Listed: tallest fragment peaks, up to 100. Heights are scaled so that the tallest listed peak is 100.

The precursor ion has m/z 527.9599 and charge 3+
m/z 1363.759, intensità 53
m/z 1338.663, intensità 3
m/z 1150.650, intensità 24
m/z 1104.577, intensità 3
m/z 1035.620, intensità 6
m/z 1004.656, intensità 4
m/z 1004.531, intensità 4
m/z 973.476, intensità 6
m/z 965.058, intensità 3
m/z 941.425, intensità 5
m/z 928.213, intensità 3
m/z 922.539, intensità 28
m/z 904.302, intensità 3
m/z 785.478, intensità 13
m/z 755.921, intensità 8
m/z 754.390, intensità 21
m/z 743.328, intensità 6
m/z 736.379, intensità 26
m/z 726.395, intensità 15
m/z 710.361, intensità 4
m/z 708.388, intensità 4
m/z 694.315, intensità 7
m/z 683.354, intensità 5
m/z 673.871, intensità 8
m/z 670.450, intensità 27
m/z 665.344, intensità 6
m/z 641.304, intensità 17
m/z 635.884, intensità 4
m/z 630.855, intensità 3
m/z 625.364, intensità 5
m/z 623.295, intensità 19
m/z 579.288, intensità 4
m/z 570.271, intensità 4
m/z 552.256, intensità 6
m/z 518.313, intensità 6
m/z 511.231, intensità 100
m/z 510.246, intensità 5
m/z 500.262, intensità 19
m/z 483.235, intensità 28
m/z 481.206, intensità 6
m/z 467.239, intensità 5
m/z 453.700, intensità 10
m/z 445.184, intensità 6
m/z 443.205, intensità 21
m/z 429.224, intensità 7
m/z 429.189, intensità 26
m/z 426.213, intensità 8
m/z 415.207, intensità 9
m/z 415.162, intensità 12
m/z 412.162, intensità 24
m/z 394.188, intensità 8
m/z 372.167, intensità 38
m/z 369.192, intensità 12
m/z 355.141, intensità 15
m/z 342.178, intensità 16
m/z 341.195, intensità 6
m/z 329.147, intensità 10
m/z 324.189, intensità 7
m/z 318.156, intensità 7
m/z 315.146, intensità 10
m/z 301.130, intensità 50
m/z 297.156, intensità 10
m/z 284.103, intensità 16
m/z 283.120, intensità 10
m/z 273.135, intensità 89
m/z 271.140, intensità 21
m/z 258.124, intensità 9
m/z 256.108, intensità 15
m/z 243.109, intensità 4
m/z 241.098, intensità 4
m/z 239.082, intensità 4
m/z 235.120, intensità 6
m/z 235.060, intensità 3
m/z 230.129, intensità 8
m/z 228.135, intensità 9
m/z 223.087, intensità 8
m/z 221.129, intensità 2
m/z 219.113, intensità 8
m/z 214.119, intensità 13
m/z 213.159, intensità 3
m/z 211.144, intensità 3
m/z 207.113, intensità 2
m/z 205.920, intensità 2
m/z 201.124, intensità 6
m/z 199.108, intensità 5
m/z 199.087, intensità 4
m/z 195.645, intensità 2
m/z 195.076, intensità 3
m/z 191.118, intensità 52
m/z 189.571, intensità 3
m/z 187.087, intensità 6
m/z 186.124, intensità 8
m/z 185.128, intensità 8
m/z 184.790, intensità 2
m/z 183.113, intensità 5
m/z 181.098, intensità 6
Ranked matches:
1. AFNVDLHDPLSLLK | very strong, 99%
Theoretical neutral mass: 1580.8562 Da
Explained intensity: 22%
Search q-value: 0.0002
Species: Saccharomyces cerevisiae
Identified fragments: 191.12 a2 | 219.11 b2 | 315.15 b3-18 | 329.15 int. NVD | 481.21 int. DLHD | 518.31 y9^2 | 625.36 y11^2 | 670.45 y6 | 673.87 y12-17^2 | 755.92 y13^2 | 785.48 y7 | 922.54 y8 | 1035.62 y9 | 1150.65 y10 | 1363.76 y12

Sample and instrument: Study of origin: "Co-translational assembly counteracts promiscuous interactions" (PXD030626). The sample analysed here came from Saccharomyces cerevisiae. Conditions of this sample: material: affinity pull-down eluate. Cleavage enzyme: trypsin. Which instrument? Orbitrap Fusion Lumos. These are deconvoluted peaks, so an ion of higher charge, the precursor included, can appear at its 1+ m/z.